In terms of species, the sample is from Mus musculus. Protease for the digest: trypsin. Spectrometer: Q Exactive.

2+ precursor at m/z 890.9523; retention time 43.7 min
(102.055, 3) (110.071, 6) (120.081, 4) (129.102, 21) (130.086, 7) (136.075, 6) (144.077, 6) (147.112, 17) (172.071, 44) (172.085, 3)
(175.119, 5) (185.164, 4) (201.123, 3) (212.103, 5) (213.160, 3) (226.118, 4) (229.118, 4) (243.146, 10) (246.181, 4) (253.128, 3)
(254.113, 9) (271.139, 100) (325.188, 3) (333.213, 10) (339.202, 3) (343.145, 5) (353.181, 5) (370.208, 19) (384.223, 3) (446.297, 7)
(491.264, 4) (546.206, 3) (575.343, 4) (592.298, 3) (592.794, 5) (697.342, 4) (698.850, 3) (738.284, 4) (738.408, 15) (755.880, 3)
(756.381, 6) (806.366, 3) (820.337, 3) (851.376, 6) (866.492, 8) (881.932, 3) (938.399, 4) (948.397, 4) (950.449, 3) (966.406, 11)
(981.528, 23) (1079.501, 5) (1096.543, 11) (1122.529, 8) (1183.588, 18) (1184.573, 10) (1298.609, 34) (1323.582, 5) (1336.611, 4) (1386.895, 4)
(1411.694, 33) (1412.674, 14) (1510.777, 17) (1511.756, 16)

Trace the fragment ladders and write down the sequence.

Converting the precursor at m/z 890.9523 (2+) to neutral mass gives 1779.890 Da.

y ladder (C-terminus first), start = water + proton (19.018):
y1 147.112: +128.094 = K
y2 246.181: +99.069 = V
y3 333.213: +87.032 = S
y4 446.297: +113.084 = L/I
y5 575.343: +129.046 = E
y6 738.408: +163.065 = Y
y7 866.492: +128.084 = K
y8 981.528: +115.036 = D
y9 1096.543: +115.015 = maybe D
y10 1183.588: +87.045 = S
y11 1298.609: +115.021 = D
y12 1411.694: +113.085 = L/I
y13 1510.777: +99.083 = V
From the last y ion to the whole peptide (MH+): 270.12 = a gap that this step does not resolve

b-ion ladder, read starting at the N-terminus, from a single proton (1.007):
b2 172.071: +171.064 = a gap consistent with G + N
b3 271.139: +99.068 = V
b4 370.208: +99.069 = V

That gives {171.064}VVLDS{115.015}DKYELSVK; these steps do not settle the rest. L = Leu or Ile.

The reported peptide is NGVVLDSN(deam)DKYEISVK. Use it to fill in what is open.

171.064 Da is NG, whose residues add up to 171.064.
115.015 Da is N(deam), whose residues add up to 115.027.
Peptide mass: 1779.889 Da (calculated).

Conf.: 99%
Fragment annotation: 147.11 [y1 +K] | 246.18 [y2 +V] | 333.21 [y3 +S] | 446.30 [y4 +I] | 575.34 [y5 +E] | 738.41 [y6 +Y] | 866.49 [y7 +K] | 981.53 [y8 +D] | 491.26 [y8 2+] | 1096.54 [y9 +N(deam)] | 1183.59 [y10 +S] | 592.30 [y10 2+] | 1298.61 [y11 +D] | 1411.69 [y12 +L] | 1510.78 [y13 +V] | 755.88 [y13 2+] | 172.07 [b2 +NG] | 271.14 [b3 +V] | 370.21 [b4 +V] | 129.10 [y1-H2O] | 130.09 [y1-NH3] | 697.34 [y12-H2O 2+] | 253.13 [b3-H2O] | 254.11 [b3-NH3] | 353.18 [b4-NH3] | 144.08 [a2] | 243.15 [a3] | 881.93 [precursor-H2O 2+] | 185.16 [internal-VL-CO] | 201.12 [internal-IS] | 213.16 [internal-VL] | 229.12 [internal-LD] | 102.06 [Imm-E] | 136.08 [Imm-Y]